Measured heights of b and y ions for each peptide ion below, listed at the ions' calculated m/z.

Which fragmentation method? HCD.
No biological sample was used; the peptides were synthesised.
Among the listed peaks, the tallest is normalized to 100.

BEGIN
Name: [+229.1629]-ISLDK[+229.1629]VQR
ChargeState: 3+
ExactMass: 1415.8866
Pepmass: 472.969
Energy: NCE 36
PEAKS
175.119 | 94 (y1)
303.178 | 6 (y2)
343.254 | 22 (b1)
380.256 | 94 (y4²⁺)
402.246 | 6 (y3)
430.286 | 28 (b2)
437.769 | 6 (y5²⁺)
508.331 | 100 (b5²⁺)
537.827 | 39 (y7²⁺)
543.370 | 11 (b3)
557.865 | 56 (b6²⁺)
621.895 | 56 (b7²⁺)
658.397 | 67 (b4)
1074.647 | 11 (y7)
END

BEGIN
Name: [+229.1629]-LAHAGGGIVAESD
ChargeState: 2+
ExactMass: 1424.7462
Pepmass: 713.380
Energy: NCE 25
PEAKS
134.045 | 2 (y1)
221.077 | 7 (y2)
350.119 | 4 (y3)
397.230 | 17 (b7²⁺)
421.157 | 4 (y4)
453.772 | 47 (b8²⁺)
503.306 | 67 (b9²⁺)
520.225 | 6 (y5)
538.824 | 61 (b10²⁺)
551.350 | 7 (b3)
603.346 | 100 (b11²⁺)
622.387 | 5 (b4)
646.862 | 41 (b12²⁺)
793.452 | 4 (b7)
906.536 | 14 (b8)
1005.604 | 11 (b9)
1076.641 | 7 (b10)
END

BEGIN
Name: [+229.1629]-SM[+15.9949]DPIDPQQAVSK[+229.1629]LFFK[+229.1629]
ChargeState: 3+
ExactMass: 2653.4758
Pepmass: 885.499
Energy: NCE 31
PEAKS
317.202 | 3 (b1)
376.276 | 6 (y1)
464.238 | 2 (b2)
523.344 | 5 (y2)
570.881 | 2 (y5²⁺)
579.265 | 26 (b3)
614.397 | 6 (y6²⁺)
663.931 | 4 (y7²⁺)
670.413 | 7 (y3)
699.450 | 3 (y8²⁺)
763.479 | 3 (y9²⁺)
783.497 | 6 (y4)
789.401 | 4 (b5)
876.035 | 100 (y11²⁺)
904.428 | 39 (b6)
933.548 | 5 (y12²⁺)
936.500 | 5 (b13²⁺)
993.043 | 5 (b14²⁺)
1038.617 | 49 (y14²⁺)
1066.577 | 4 (b15²⁺)
1129.540 | 2 (b8)
1140.111 | 3 (b16²⁺)
1227.786 | 7 (y6)
1326.855 | 2 (y7)
1397.892 | 2 (y8)
END

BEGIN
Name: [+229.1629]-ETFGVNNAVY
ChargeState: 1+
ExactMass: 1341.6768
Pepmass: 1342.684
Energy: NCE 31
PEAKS
359.213 | 29 (b1)
460.260 | 29 (b2)
607.329 | 34 (b3)
664.350 | 70 (b4)
763.419 | 56 (b5)
877.462 | 51 (b6)
991.505 | 83 (b7)
1062.542 | 100 (b8)
1161.610 | 58 (b9)
END

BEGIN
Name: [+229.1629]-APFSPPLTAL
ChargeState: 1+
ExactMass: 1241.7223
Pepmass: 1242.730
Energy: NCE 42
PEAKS
132.102 | 1 (y1)
203.139 | 3 (y2)
301.207 | 100 (b1)
304.187 | 2 (y3)
398.260 | 22 (b2)
514.324 | 5 (y5)
545.328 | 22 (b3)
611.376 | 15 (y6)
632.361 | 14 (b4)
END

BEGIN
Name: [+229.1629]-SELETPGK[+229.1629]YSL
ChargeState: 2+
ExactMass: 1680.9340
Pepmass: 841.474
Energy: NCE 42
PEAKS
219.134 | 2 (y2)
317.202 | 41 (b1)
446.245 | 100 (b2)
559.329 | 36 (b3)
650.879 | 13 (b8²⁺)
683.377 | 2 (y10²⁺)
688.371 | 66 (b4)
732.411 | 4 (b9²⁺)
739.455 | 7 (y4)
775.927 | 2 (b10²⁺)
789.419 | 30 (b5)
796.477 | 6 (y5)
893.529 | 45 (y6)
943.493 | 4 (b7)
994.577 | 9 (y7)
1123.620 | 4 (y8)
1236.704 | 3 (y9)
1365.746 | 1 (y10)
END

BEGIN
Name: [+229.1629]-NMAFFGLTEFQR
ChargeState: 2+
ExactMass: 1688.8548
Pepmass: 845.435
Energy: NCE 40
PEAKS
175.119 | 89 (y1)
303.178 | 10 (y2)
344.213 | 100 (b1)
450.246 | 56 (y3)
475.254 | 65 (b2)
546.291 | 90 (b3)
579.289 | 11 (y4)
680.336 | 14 (y5)
693.359 | 76 (b4)
793.420 | 9 (y6)
840.428 | 34 (b5)
850.442 | 30 (y7)
897.449 | 66 (b6)
997.510 | 30 (y8)
1010.533 | 22 (b7)
1111.581 | 7 (b8)
1144.579 | 27 (y9)
1215.616 | 27 (y10)
1240.623 | 10 (b9)
1346.656 | 23 (y11)
1515.750 | 9 (b11)
END